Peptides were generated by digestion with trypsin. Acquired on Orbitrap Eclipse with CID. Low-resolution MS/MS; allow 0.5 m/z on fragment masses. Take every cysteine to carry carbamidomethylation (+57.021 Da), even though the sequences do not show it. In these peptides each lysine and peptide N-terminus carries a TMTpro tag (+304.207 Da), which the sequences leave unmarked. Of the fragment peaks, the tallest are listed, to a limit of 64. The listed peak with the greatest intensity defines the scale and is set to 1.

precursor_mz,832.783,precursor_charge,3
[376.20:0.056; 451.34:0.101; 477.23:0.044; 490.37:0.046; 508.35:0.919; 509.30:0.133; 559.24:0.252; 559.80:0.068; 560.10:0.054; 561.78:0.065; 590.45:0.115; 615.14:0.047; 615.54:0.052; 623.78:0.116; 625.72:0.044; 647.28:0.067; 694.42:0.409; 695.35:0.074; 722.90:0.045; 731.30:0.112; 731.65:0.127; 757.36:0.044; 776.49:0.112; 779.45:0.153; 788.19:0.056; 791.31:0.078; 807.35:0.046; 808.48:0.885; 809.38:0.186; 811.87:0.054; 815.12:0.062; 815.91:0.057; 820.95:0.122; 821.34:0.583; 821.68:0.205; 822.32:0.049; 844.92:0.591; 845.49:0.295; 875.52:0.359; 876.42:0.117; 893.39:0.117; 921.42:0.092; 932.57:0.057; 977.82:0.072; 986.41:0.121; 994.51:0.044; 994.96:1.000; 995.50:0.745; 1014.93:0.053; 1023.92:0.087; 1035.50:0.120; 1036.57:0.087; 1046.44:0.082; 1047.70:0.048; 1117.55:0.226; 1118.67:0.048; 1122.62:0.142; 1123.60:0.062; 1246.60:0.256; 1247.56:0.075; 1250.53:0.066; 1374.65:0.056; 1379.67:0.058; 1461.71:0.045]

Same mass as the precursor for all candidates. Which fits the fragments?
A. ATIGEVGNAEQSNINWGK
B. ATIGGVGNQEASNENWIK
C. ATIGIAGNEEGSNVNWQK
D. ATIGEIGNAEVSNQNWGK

Result: A, ATIGEVGNAEQSNINWGK.

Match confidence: confident, 99%
Fragment ions: b1 (376.20) | y1 (451.34) | b2 (477.23) | y2-H2O (490.37) | y2 (508.35) | y2 M+1 (509.30) | b9++ (559.24) | y7++ (561.78) | b3 (590.45) | b10++ (623.78) | b4 (647.28) | y3 (694.42) | y3 M+1 (695.35) | b12++ (731.65) | b5 (776.49) | b13-H2O++ (779.45) | y4 (808.48) | y4 M+1 (809.38) | y12++ (811.87) | b14++ (844.92) | b6 (875.52) | b6 M+1 (876.42) | y5 (921.42) | b7 (932.57) | b16++ (994.96) | b17++ (1023.92) | y6 (1035.50) | y6 M+1 (1036.57) | b8 (1046.44) | b9 (1117.55) | b9 M+1 (1118.67) | y7 (1122.62) | y7 M+1 (1123.60) | b10 (1246.60) | b10 M+1 (1247.56) | b11 (1374.65) | y9 (1379.67) | b12 (1461.71)